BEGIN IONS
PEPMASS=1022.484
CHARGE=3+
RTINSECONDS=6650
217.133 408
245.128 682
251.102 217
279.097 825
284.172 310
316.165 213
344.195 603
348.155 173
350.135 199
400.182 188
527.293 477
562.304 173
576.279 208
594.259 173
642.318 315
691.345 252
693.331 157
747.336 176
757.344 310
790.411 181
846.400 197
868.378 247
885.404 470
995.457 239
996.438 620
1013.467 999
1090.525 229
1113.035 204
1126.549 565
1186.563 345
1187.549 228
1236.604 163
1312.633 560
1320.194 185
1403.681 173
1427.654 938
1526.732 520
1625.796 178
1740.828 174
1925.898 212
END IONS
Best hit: YDAPFVFAEVNADVVDWIQQDDGSVHK with an M+1 precursor (90%)
PTMs: none
Elemental formula: C139H198N34O45
Calculated mass: 3063.4250 Da
Backbone bonds with an ion: 18 of 26
From protein: Protein-glutamine gamma-glutamyltransferase 2 (TGM2, P21980)
Protein's organism: Homo sapiens
Observed mass: 3064.430 Da (M+1 peak)
Annotation:
217.13: PF-CO internal
245.13: PF internal
251.10: a2
279.10: b2
284.17: y2
316.17: APF internal
344.20: PFV internal
348.16: FAE internal
350.14: b3
400.18: VNAD internal
527.29: y5
562.30: PFVFA internal
594.26: b5
642.32: y6
691.35: PFVFAE internal
693.33: b6
757.34: y7
868.38: y8-NH3
885.40: y8
995.46: y9-H2O
996.44: y9-NH3
1013.47: y9
1113.04: y20²⁺
1126.55: y10
1186.56: y21²⁺
1312.63: y11
1427.65: y12
1526.73: y13
1625.80: y14
1740.83: y15
1925.90: y17

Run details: The sample was sourced from Homo sapiens. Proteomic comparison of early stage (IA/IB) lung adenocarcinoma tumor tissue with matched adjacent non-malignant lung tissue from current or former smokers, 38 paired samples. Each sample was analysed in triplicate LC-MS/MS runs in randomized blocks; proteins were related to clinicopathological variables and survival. Sample details: material: lung tissue; clinical group: adjacent non-malignant lung tissue; method: nanoLC-MS/MS, Q Exactive Plus, data-dependent, label-free. The proteins were cleaved with trypsin. Fragmentation method: HCD.